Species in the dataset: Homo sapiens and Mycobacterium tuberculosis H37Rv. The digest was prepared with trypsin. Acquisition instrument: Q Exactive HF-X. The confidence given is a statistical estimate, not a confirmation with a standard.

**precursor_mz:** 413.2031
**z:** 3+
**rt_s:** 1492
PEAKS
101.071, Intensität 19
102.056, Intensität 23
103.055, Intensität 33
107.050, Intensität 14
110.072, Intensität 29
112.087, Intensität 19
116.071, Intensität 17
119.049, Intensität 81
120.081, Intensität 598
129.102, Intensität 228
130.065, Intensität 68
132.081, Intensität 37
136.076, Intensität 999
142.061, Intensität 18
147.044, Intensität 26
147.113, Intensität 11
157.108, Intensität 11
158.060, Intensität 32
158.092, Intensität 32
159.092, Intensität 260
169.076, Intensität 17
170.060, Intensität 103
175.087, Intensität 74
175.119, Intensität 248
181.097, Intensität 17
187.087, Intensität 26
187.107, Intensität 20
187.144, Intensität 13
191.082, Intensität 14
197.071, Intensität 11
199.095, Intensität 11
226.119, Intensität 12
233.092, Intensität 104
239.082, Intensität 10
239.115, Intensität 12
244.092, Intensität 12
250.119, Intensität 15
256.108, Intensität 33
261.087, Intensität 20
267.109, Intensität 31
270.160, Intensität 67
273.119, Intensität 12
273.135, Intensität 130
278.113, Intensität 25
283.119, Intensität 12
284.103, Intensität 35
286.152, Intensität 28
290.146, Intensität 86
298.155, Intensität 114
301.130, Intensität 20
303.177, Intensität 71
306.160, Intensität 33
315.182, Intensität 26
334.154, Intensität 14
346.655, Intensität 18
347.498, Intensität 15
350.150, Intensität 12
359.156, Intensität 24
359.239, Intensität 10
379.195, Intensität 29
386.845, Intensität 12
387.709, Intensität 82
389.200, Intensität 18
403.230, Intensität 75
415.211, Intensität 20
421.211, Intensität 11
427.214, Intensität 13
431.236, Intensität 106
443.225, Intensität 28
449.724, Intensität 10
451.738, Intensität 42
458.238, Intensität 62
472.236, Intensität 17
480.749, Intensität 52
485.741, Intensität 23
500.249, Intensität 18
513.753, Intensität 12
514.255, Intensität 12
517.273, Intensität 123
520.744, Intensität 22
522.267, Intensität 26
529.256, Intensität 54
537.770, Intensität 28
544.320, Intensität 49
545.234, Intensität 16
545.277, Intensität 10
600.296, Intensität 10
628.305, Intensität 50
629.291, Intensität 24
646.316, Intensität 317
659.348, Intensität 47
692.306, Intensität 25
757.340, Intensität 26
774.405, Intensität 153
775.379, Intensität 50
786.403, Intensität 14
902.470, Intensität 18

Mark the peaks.
* 102.056 = immonium E
* 112.087 = immonium R-NH3
* 136.076 = immonium Y
* 157.108 = y1-H2O+
* 158.092 = y1-NH3+
* 159.092 = immonium W
* 175.119 = y1+
* 244.092 = internal-EN
* 250.119 = a2+
* 261.087 = b2-NH3+
* 273.119 = y2-NH3+
* 273.135 = internal-NW-CO
* 278.113 = b2+
* 290.146 = y2+
* 301.130 = internal-NW
* 315.182 = internal-WK
* 379.195 = y6-NH3++
* 387.709 = y6++
* 403.230 = y3+
* 472.236 = y7-NH3++
* 480.749 = y7++
* 500.249 = y4-NH3+
* 517.273 = y4+
* 529.256 = y8-NH3++
* 537.770 = y8++
* 628.305 = y5-H2O+
* 629.291 = y5-NH3+
* 646.316 = y5+
* 774.405 = y6+

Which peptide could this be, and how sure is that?
YNWKENLDR
How sure: very high, 99%

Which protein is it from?
Prothrombin (F2, P00735, Bos taurus), residues 456 to 464.